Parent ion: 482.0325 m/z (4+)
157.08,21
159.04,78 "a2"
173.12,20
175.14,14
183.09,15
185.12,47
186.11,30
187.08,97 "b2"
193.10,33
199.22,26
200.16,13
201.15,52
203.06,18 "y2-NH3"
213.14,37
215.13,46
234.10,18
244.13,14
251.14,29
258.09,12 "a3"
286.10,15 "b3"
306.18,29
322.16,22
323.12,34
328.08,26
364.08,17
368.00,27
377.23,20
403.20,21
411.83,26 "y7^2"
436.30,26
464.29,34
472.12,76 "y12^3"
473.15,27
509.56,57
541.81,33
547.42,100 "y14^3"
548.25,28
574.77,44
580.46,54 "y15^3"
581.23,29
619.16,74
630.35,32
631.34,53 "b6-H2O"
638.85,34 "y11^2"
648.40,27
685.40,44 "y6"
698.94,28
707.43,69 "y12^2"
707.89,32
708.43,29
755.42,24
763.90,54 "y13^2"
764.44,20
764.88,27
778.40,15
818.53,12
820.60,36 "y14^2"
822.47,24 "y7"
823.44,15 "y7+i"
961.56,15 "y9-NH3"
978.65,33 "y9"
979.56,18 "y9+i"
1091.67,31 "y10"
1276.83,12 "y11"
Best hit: ADVLLHK(cam)IGVHVRPLSN
How sure: 60%
Next best: ADVLLHKIGVH(cam)VRPLSN, probability 10%; ADVLLH(cam)KIGVHVRPLSN, probability 5%; something else, probability 25%
Neutral mass: 1924.101 Da

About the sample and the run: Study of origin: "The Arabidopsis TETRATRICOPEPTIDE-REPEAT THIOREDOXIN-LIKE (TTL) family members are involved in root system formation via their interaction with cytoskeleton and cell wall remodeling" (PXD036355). This sample is of Arabidopsis thaliana origin. The sample: material: seedlings (2-week-old); extract: anti-GFP immunoprecipitate. Proteins were subjected to digestion with trypsin. Instrument: Orbitrap Fusion. MS2 resolution: low (0.5 m/z tolerance).